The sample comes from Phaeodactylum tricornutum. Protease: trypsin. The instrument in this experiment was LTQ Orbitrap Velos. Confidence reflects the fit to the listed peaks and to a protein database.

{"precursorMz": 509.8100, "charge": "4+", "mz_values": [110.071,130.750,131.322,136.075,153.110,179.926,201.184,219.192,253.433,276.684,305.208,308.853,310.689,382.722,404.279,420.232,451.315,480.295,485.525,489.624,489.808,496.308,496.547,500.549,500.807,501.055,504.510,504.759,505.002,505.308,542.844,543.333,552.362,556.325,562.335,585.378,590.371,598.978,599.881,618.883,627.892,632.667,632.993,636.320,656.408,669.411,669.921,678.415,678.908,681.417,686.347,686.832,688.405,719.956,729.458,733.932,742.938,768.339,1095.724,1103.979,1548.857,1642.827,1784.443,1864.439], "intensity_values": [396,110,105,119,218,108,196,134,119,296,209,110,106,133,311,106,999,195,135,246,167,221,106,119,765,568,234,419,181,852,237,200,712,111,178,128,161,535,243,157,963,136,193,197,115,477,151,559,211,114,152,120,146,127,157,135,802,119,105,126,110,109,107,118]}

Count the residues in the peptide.
Length: 14 residues.

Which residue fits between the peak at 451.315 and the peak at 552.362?
They sit 101.047 apart, and that matches threonine (T) (residue mass 101.048).

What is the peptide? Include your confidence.
[+304.2054]-VGTVGRPLIGTETK[+304.2054] (99%)

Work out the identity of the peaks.
y1 = 451.315; y2 = 552.362; y2++ = 276.684; y10++ = 688.405; b1 = 404.279; b8++ = 542.844; b10++ = 627.892; b11++ = 678.415; b12++ = 742.938; y4-H2O++ = 382.722; b9-H2O++ = 590.371; b10-H2O++ = 618.883; b11-H2O++ = 669.411; b12-H2O++ = 733.932; prec-H2O++++ = 505.308

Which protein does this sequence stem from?
Long-chain acyl-CoA synthetase 4 (U5TS58), residues 434 to 447.

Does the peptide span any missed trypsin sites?
Missed cleavages: none.

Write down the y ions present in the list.
y1, y2 and y10.